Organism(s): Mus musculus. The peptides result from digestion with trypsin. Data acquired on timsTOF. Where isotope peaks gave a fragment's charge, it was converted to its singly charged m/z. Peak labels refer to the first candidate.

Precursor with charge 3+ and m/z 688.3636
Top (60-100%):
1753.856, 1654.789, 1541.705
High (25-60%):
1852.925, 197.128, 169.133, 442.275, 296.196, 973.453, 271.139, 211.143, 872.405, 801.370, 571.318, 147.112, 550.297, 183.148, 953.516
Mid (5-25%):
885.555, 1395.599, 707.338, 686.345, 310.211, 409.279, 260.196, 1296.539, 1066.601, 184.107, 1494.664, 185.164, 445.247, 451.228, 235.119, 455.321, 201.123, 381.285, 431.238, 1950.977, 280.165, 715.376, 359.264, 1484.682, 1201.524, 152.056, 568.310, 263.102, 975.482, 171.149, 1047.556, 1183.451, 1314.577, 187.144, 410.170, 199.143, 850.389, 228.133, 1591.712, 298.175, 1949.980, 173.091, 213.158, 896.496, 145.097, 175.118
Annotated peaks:
y_1 147.112
y_2 260.196
y_3 359.264
y_7 850.389
y_11 1314.577
y_13 1484.682
y_14 1541.705
y_15 1654.789
y_16 1753.856
y_17 1852.925
y_18 1949.980
b_2 211.143
b_3 310.211
b_4 409.279
a_2 183.148
a_4 381.285
internal IGG 228.133
internal PVV 296.196
y_18 13C 1950.977
Rank 1: LPVVIGGLLDVDC(cam)SEDVIK plus a sodium ion in place of a proton (+21.982 Da), site not determined (confidence 0.90)